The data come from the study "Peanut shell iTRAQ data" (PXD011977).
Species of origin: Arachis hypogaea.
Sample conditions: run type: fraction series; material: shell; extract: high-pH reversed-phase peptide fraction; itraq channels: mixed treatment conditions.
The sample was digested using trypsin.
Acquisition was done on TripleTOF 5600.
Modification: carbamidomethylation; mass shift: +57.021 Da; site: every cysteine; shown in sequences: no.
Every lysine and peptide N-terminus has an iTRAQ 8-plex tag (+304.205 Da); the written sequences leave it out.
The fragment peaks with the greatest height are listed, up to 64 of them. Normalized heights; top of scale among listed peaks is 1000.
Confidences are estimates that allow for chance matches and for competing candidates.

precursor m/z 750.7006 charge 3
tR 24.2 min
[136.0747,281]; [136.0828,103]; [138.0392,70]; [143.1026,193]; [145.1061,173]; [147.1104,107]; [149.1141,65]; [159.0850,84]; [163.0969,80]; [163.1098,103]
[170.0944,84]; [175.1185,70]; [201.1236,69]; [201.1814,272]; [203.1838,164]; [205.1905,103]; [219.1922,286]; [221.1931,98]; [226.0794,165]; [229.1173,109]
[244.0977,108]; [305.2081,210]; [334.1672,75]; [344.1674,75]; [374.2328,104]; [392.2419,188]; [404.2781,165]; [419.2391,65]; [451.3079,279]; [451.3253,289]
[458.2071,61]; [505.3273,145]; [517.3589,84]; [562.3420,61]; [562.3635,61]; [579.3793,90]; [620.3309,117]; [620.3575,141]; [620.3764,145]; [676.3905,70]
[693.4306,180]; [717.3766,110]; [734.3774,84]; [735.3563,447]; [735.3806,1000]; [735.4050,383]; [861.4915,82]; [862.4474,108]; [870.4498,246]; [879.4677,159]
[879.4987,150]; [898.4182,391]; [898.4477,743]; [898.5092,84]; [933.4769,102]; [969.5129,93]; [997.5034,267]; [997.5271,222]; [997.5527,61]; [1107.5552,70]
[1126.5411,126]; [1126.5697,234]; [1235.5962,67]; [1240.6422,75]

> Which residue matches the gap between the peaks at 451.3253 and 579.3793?
The spacing comes out at 128.0540. That corresponds to glutamine (Q), residue mass 128.0586.

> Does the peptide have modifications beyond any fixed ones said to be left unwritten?
No reportable modification.

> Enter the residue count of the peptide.
A total of 14 residues.

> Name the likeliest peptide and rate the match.
SLDDYVENMGENQK
Confidence in the match: 0.99
Other candidates: none

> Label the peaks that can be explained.
451.3253	y1
579.3793	y2
693.4306	y3
879.4987	y5
392.2419	b1
505.3273	b2
620.3575	b3
735.3806	b4
898.4477	b5
997.5034	b6
1126.5697	b7
562.3420	y2-NH3
676.3905	y3-NH3
862.4474	y5-NH3
1107.5552	y7-NH3
1235.5962	y8-H2O
717.3766	b4-H2O
870.4498	a5
136.0747	imm. Y

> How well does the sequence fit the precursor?
Theoretical m/z 750.7105; mass error -13.1 ppm.

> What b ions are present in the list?
b1, b2, b3, b4, b5, b6 and b7.

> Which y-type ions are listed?
y1, y2, y3 and y5.

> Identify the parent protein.
Histidine kinase/HSP90-like ATPase domain-containing protein (Ahy_B05g076766, A0A444Z3X1), residues 532 to 545; number of other genes with the same peptide: 1.